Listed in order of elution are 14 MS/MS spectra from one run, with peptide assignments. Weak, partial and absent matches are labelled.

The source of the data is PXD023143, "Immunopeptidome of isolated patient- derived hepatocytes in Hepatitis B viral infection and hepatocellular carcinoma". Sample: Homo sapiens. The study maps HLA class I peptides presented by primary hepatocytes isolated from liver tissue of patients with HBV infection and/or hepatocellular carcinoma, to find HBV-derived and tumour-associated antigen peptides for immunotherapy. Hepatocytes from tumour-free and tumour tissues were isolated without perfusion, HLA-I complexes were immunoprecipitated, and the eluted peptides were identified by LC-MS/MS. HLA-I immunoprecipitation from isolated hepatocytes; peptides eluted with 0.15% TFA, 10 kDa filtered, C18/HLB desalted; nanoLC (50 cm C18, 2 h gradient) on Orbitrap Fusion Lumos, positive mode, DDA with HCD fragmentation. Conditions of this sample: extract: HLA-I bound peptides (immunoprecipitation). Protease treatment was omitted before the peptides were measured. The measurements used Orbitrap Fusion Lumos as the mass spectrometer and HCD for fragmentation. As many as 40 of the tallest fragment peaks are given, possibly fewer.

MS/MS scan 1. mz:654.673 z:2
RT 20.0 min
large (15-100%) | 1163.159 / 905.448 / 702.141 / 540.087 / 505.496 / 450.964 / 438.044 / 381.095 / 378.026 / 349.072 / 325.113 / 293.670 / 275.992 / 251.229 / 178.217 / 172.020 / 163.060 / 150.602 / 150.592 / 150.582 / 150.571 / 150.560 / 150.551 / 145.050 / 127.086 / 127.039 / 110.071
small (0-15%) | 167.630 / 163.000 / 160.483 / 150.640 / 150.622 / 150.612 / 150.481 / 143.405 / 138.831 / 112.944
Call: unassigned
Observed mass: 1307.331 Da

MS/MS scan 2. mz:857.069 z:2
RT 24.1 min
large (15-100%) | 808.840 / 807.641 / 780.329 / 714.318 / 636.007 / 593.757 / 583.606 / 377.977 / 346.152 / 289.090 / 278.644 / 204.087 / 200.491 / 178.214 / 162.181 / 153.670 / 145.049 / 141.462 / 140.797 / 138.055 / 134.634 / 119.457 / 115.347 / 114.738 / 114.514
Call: unidentified
Observed mass: 1712.123 Da

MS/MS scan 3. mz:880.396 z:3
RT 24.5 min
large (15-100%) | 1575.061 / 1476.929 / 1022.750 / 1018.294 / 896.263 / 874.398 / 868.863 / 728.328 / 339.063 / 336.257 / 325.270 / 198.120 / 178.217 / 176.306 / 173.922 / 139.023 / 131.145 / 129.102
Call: no confident match
Observed mass: 2638.166 Da

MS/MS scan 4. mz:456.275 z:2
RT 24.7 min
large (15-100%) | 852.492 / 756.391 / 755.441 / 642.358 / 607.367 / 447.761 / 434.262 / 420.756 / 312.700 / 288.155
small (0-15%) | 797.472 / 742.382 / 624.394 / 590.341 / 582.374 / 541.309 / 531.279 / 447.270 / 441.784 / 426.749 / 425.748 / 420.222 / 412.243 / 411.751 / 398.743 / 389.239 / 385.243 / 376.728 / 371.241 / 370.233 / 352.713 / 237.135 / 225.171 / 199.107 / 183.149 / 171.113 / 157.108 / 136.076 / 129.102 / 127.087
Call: RLTPRPTA
Match confidence: 95%
Elemental formula: C39H70N14O11
Bond coverage: 5 of 7
Taxon: Homo sapiens
Observed mass: 910.535 Da
Explained peaks:
171.113	internal TP-CO
199.107	internal TP
288.155	y3
312.700	b5²⁺
352.713	b6-NH3²⁺
371.241	b3
411.751	b7²⁺
447.270	precursor-H2O²⁺
447.761	precursor-NH3²⁺
541.309	y5
607.367	b5-NH3
624.394	b5
642.358	y6
755.441	y7

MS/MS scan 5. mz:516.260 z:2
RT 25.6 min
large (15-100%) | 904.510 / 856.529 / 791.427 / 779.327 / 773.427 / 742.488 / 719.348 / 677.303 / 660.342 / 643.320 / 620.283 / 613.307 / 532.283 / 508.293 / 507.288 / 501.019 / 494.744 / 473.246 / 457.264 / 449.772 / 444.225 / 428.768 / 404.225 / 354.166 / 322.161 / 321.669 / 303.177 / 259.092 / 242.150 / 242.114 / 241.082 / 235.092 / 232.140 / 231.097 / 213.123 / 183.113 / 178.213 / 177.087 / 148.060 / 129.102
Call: EELQQTAGR
Match confidence: 99%
Elemental formula: C41H70N14O17
Bond coverage: 6 of 8
Taxon: Homo sapiens
Observed mass: 1030.505 Da
Explained peaks:
231.097	a2
232.140	y2
241.082	b2-H2O
259.092	b2
303.177	y3
321.669	y6-H2O²⁺
322.161	y6-NH3²⁺
354.166	b3-H2O
404.225	y4
532.283	y5
643.320	y6-NH3
660.342	y6
773.427	y7

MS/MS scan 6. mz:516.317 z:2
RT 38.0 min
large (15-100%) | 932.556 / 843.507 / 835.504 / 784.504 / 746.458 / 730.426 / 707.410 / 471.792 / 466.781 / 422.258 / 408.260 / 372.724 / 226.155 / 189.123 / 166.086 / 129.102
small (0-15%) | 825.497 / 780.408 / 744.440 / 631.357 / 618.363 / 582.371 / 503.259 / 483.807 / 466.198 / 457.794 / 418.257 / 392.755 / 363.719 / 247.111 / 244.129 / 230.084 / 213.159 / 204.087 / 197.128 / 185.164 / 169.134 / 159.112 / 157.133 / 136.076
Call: VPKNYKLVA
Match confidence: 95%
Elemental formula: C49H82N12O12
Bond coverage: 6 of 8
Taxon: Homo sapiens
Observed mass: 1030.619 Da
Explained peaks:
136.076	immonium Y
169.134	a2
185.164	internal LV-CO
189.123	y2
197.128	b2
213.159	internal LV
226.155	internal PK
418.257	y7²⁺
422.258	b7²⁺
466.781	y8²⁺
471.792	b8²⁺
503.259	internal PKNY
631.357	internal PKNYK
707.410	y6
730.426	b6
744.440	internal PKNYKL
825.497	b7-H2O
835.504	y7
843.507	b7
932.556	y8

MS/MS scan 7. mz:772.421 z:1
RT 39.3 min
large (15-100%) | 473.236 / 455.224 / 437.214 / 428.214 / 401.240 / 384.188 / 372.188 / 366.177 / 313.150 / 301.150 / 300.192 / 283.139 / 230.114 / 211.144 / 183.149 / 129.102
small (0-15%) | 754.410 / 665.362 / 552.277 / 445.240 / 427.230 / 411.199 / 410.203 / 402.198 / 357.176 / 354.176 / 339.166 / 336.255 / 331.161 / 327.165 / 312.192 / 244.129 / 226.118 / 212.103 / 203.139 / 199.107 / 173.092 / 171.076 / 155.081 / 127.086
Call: AATGATPIA
Match confidence: 95%
Elemental formula: C33H57N9O12
Bond coverage: 5 of 8
Observed mass: 771.414 Da
Explained peaks:
155.081	internal AT-H2O
173.092	internal AT
183.149	internal PI-CO
199.107	internal TP
203.139	y2
211.144	internal PI
212.103	internal ATG-H2O
230.114	internal ATG
244.129	b3
283.139	b4-H2O
300.192	y3
301.150	b4
312.192	internal TPI
327.165	internal GATP
331.161	internal TGAT
354.176	b5-H2O
372.188	b5
401.240	y4
445.240	a6
455.224	b6-H2O
473.236	b6
552.277	b7-H2O
665.362	b8-H2O
754.410	precursor-H2O

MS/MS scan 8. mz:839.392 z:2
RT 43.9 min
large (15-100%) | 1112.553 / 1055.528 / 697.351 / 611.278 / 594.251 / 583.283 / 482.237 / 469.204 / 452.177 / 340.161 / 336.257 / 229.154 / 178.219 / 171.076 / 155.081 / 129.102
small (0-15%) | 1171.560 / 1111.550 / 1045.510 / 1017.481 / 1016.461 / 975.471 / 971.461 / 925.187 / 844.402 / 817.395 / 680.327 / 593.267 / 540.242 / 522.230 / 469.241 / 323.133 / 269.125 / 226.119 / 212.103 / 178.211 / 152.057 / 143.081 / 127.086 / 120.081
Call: unknown
Observed mass: 1676.769 Da

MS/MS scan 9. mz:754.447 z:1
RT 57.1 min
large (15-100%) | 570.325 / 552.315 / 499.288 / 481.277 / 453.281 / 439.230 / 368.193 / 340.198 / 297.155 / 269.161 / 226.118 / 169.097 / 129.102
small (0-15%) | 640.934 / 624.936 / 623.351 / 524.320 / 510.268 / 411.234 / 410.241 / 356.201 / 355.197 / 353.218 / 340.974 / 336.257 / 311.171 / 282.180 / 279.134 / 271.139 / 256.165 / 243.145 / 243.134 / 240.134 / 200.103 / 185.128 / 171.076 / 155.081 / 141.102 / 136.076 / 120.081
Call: ALAPQAAL
Match confidence: 35%
Other candidates: LAAPGAALA, probability 30%; LAPAGAAAL, probability 20%
The evidence is split between these peptides.
Observed mass: 753.440 Da
Explained peaks (best match):
185.128	b2
256.165	b3
271.139	internal QAA
282.180	internal LAP
297.155	internal APQ
353.218	b4
368.193	internal APQA
410.241	internal LAPQ
453.281	a5
481.277	b5
499.288	y5
524.320	a6
552.315	b6
570.325	y6
623.351	b7

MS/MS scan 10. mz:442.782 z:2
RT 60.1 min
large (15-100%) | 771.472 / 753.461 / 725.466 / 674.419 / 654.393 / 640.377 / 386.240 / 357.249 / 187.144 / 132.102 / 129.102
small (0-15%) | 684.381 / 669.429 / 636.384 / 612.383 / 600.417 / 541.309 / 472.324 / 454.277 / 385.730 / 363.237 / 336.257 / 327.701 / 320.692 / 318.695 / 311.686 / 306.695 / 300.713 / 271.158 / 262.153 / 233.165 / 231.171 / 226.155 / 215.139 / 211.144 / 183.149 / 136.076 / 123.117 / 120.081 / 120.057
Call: LPSRISVI
Match confidence: 85%
Elemental formula: C40H73N11O11
Bond coverage: 5 of 7
Taxon: Homo sapiens
Observed mass: 883.549 Da
Explained peaks:
132.102	y1
183.149	a2
211.144	b2
231.171	y2
318.695	b6-H2O²⁺
327.701	b6²⁺
386.240	y7²⁺
454.277	b4
541.309	internal PSRIS
636.384	b6-H2O
640.377	internal PSRISV
654.393	b6
674.419	y6
725.466	a7
753.461	b7
771.472	y7

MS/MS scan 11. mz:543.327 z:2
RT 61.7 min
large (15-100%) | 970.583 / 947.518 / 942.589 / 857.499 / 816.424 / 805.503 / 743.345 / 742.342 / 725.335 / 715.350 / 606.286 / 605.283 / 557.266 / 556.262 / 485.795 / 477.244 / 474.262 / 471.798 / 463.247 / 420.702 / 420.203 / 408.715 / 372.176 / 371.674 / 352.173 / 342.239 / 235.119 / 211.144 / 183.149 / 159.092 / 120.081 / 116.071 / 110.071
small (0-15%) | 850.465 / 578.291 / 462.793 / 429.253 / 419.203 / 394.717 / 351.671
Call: RPKQLFSLP
Match confidence: 45%
Observed mass: 1084.639 Da
Explained peaks:
116.071	y1
120.081	immonium F
211.144	y2-H2O
429.253	b7²⁺
485.795	b8²⁺
857.499	b7
942.589	a8
970.583	b8
Likely interfering peptide: HPPSHWPLI (2+, m/z 542.29): b2 235.119, y3 342.239, b4 419.203, b5 556.262, b6 742.342

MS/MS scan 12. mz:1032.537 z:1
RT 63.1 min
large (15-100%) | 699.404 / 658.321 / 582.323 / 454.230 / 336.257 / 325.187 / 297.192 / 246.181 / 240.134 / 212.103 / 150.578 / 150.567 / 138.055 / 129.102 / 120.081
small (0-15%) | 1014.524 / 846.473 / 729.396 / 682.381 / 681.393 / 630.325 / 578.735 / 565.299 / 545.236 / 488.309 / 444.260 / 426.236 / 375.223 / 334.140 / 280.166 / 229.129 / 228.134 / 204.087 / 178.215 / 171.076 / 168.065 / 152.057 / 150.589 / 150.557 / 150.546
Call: DAFPNIEKV
Match confidence: 90%
Elemental formula: C47H73N11O15
Bond coverage: 5 of 8
Taxon: Homo sapiens
Observed mass: 1031.530 Da
Explained peaks:
120.081	immonium F
246.181	y2
325.187	internal PNI
334.140	b3
375.223	y3
454.230	internal PNIE
488.309	y4
545.236	b5
582.323	internal PNIEK
630.325	a6
658.321	b6
681.393	y6-H2O
682.381	y6-NH3
699.404	y6
846.473	y7
1014.524	precursor-H2O

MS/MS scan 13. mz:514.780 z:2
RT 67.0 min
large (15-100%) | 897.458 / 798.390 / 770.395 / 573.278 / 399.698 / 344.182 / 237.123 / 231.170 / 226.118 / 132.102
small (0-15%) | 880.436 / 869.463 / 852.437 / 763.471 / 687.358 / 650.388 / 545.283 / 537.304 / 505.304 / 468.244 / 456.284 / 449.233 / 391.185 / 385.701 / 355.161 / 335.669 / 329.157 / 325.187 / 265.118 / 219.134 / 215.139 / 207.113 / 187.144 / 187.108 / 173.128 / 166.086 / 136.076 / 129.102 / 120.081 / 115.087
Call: DGRPFPQVI
Match confidence: 90%
Elemental formula: C47H73N13O13
Bond coverage: 5 of 8
Taxon: Homo sapiens
Observed mass: 1027.545 Da
Explained peaks:
120.081	immonium F
132.102	y1
226.118	internal PQ
231.170	y2
325.187	internal PQV
329.157	b3
335.669	b6²⁺
391.185	b7-NH3²⁺
399.698	b7²⁺
449.233	b8²⁺
456.284	y4
545.283	a5
573.278	b5
770.395	a7
798.390	b7
869.463	a8
880.436	b8-NH3
897.458	b8

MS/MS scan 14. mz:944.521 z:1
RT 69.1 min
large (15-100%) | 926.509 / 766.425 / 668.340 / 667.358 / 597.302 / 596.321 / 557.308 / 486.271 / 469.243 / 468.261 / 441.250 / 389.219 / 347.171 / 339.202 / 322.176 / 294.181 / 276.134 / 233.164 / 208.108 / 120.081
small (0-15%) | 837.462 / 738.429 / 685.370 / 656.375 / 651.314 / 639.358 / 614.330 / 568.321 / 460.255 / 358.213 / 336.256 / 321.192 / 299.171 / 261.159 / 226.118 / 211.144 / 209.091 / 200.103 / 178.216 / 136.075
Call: QPLFQAVAA
Match confidence: 95%
Elemental formula: C44H69N11O12
Bond coverage: 5 of 8
Taxon: Homo sapiens
Observed mass: 943.514 Da
Explained peaks:
120.081	immonium F
200.103	internal QA
211.144	internal PL
226.118	b2
233.164	internal LF-CO
261.159	internal LF
276.134	internal FQ
299.171	internal QAV
339.202	b3
347.171	internal FQA
358.213	internal PLF
389.219	internal LFQ
460.255	internal LFQA
468.261	b4-H2O
469.243	b4-NH3
486.271	b4
557.308	internal PLFQA
596.321	b5-H2O
597.302	b5-NH3
614.330	b5
656.375	internal PLFQAV
667.358	b6-H2O
668.340	b6-NH3
685.370	b6
766.425	b7-H2O
837.462	b8-H2O
926.509	precursor-H2O